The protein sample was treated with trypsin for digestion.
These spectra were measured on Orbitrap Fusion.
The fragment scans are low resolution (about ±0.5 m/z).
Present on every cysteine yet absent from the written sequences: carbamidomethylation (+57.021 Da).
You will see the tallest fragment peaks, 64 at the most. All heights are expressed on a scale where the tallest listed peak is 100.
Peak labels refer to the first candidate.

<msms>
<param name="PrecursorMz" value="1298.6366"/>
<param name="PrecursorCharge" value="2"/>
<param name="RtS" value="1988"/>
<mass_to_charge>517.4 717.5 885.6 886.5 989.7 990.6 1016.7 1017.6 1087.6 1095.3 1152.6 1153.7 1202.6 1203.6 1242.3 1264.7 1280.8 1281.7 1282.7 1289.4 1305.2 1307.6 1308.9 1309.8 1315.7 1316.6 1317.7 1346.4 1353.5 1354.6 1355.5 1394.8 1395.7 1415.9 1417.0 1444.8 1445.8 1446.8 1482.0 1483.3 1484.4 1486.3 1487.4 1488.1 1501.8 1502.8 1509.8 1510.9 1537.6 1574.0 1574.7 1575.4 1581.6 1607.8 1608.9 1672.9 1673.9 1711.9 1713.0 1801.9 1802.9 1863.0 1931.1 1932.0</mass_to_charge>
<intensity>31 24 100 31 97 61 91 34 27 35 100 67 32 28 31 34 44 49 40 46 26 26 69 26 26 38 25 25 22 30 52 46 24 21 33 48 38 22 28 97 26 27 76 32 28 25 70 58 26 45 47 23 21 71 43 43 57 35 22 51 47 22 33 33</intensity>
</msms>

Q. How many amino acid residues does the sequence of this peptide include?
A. The peptide has 23 residues.

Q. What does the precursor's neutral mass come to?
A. Applying (m/z − 1.00728) × 2 yields 2595.259 Da.

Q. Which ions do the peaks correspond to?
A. y_4 at 517.4 | y_6 +TV at 717.5 | y_9 +GTN at 989.7 | y_10 +Y at 1152.6 | y_11 +E at 1281.7 | y_12 +L at 1394.8 | y_13 +D at 1509.8 | y_14 +Y at 1672.9 | y_15 +E at 1801.9 | y_16 +E at 1931.1 | y_22^2 at 1242.3 | b_10 at 1087.6 | b_11 +D at 1202.6 | b_12 +L at 1315.7 | b_13 +E at 1444.8 | b_14 +Y at 1607.8 | b_17-NH3 at 1863.0 | precursor-H2O^2 at 1289.4 | y_9+i at 990.6 | y_10+i at 1153.7 | b_11+i at 1203.6 | y_11+i at 1282.7 | y_12+i at 1395.7 | b_13+i at 1445.8 | y_13+i at 1510.9 | b_14+i at 1608.9 | y_15+i at 1802.9 | y_16+i at 1932.0

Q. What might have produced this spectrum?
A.
  LPGEVVAEEYDLEYGTNTVEIQK | 99%

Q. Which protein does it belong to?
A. Adenine phosphoribosyltransferase (apt, A0AAC9W333), residues 83 to 105.

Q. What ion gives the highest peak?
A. The annotation at m/z 1152.6 is y_10, which stands for the last 10 residues (YGTNTVEIQK), charge 1+.

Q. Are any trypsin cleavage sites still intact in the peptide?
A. No, none.

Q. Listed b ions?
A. b10, b11, b12, b13 and b14.